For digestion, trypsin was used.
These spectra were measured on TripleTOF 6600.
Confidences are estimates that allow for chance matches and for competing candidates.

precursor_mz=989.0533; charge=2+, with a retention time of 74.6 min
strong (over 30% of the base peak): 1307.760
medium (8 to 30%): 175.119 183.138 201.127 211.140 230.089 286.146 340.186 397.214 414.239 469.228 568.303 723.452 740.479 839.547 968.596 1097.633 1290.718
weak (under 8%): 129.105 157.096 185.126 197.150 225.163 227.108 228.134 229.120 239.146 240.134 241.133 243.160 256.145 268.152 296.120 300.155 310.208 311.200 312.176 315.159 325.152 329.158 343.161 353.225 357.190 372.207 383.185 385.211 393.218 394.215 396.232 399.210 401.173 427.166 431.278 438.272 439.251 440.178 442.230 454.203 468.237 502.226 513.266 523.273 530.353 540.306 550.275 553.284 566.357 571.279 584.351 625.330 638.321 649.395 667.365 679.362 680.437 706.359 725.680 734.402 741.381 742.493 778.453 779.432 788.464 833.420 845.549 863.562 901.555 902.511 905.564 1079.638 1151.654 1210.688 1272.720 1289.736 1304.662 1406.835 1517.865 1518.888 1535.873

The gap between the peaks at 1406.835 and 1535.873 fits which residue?
The two peaks differ by 129.038; this matches glutamate (E), residue mass 129.043.

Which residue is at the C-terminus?
Arginine, i.e. R.

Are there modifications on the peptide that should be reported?
No, there is none to report.

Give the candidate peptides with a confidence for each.
GDLGVEVPLEEVPLVQKR, probability 99%

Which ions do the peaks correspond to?
int GV at 157.096; y1 at 175.119; int VQ at 228.134; int DL at 229.120; b4-H2O at 325.152; int PLE at 340.186; b4 at 343.161; int DLGV at 385.211; y3-NH3 at 414.239; y3 at 431.278; int PLVQ at 438.272; b5 at 442.230; int PLEE at 469.228; y9-H2O(2+) at 540.306; b6 at 571.279; y6-NH3 at 723.452; y6 at 740.479; y7 at 839.547; y8 at 968.596; y9-H2O at 1079.638; y9 at 1097.633; y11-H2O at 1289.736; y11 at 1307.760; y12 at 1406.835; y13-H2O at 1517.865; y13 at 1535.873

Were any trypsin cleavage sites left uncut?
1, C-terminal to K17.

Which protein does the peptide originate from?
Pyruvate kinase (pyk, Q46078), residues 243 to 260.

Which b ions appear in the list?
b4, b5 and b6.

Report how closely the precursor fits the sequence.
m/z (calc) = 989.0544; error = -1.1 ppm.